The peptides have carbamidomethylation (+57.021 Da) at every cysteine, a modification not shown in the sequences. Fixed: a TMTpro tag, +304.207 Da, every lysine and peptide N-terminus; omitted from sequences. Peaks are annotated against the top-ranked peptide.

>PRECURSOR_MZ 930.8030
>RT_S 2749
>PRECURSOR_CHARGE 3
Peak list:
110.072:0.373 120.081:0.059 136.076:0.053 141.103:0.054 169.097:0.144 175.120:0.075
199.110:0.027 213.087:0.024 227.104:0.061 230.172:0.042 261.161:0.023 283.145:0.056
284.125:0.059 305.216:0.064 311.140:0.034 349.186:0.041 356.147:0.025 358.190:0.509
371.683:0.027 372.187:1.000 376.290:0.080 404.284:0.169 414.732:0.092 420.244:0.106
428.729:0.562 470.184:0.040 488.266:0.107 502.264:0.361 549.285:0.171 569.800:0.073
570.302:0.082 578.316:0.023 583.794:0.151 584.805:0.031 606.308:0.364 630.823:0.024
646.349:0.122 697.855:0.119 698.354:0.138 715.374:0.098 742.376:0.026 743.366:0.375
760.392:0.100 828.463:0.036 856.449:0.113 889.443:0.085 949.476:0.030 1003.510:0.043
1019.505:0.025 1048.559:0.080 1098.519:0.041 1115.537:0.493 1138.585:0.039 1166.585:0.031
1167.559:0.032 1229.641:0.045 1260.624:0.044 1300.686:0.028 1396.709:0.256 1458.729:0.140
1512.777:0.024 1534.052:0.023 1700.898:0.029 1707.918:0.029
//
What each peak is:
b4++	372.19
b5++	428.73
y10	1115.54
b4	743.37
immonium H	110.07
b3	606.31
b6++	502.26
y13	1396.71
b2	549.29
b7++	583.79
int. PA	169.10
b9++ M+1	698.35
y6	646.35
b9++	697.86
b5	856.45
b1	420.24
y7	760.39
a4	715.37
y8	889.44
y1	175.12
cleaved tag	305.22
int. PE	227.10
int. DPA	284.13
immonium F	120.08
int. FY-CO	283.15
int. PA-CO	141.10
immonium Y	136.08
b6	1003.51
y10-NH3	1098.52
y3	349.19
a7	1138.59
int. FY	311.14
b7	1166.59
int. PE-CO	199.11
y7-H2O	742.38
int. PEE	356.15
int. DP	213.09
a3	578.32
int. LF	261.16
First choice: DEGHLFYIDPAIPEENPSLSSR [0.99]
Calculated mass: 2789.3833 Da
Backbone bonds with an ion: 14 of 21
Precursor neutral mass: 2789.387 Da

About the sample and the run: This one is from Mus musculus. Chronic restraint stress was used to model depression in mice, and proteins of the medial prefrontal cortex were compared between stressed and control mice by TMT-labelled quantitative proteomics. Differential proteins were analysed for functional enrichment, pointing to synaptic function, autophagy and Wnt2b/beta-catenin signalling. Sample details: material: medial prefrontal cortex. Protease: trypsin. Instrument for these spectra: Orbitrap Fusion Lumos.